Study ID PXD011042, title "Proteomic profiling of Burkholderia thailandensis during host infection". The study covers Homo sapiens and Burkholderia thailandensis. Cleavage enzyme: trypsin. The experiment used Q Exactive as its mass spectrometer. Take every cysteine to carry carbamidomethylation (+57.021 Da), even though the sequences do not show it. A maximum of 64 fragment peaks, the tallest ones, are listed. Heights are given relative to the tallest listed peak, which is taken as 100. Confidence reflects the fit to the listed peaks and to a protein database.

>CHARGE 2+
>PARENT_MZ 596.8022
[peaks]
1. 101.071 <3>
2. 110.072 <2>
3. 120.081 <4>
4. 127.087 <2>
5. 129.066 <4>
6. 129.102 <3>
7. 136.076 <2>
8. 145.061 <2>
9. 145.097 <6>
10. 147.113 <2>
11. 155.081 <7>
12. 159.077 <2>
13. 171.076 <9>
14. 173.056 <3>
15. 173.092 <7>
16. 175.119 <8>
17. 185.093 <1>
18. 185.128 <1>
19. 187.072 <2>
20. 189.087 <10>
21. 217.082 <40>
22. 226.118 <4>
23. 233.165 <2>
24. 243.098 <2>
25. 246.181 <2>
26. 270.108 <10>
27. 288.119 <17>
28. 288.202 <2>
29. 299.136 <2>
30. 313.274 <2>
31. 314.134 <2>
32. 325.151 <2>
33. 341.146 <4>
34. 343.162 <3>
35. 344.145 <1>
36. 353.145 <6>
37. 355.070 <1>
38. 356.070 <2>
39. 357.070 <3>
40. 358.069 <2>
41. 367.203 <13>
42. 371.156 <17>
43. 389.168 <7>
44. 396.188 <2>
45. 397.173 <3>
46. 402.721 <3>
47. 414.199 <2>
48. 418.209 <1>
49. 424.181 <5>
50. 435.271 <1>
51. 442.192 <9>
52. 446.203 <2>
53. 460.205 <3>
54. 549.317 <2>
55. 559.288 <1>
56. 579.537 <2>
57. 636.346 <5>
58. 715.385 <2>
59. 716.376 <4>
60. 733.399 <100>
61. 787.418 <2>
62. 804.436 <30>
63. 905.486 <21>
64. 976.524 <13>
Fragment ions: 733.399 (y6), 217.082 (b2), 804.436 (y7), 905.486 (y8), 371.156 (b4-H2O), 288.119 (b3), 976.524 (y9), 367.203 (y6^2), 189.087 (a2), 270.108 (b3-H2O), 442.192 (b5-H2O), 175.119 (y1), 155.081 (int(AT-H2O)), 173.092 (int(AT)), 389.168 (b4), 145.097 (int(AT-CO)), 636.346 (y5), 716.376 (y6-NH3), 120.081 (immonium F), 402.721 (y7^2), 460.205 (b5), 715.385 (y6-H2O), 299.136 (int(PSN)), 446.203 (int(PSNF)), 159.077 (int(DA-CO)), 288.202 (y2), 549.317 (y4), 187.072 (int(DA)), 185.093 (int(PS)), 559.288 (int(PSNFI)), 435.271 (y3)
Rank 1: TDATAPSNFIR - almost certain
PTMs: none | Precursor error: +1.2 ppm | Matched intensity: 80% | Cleavages seen: 9 of 10 | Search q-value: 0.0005 | Protein: Glutamine--tRNA ligase (glnS, A0AAW9CZF3) | Taxon: Burkholderia thailandensis | Order not shown by the fragments: T1-D2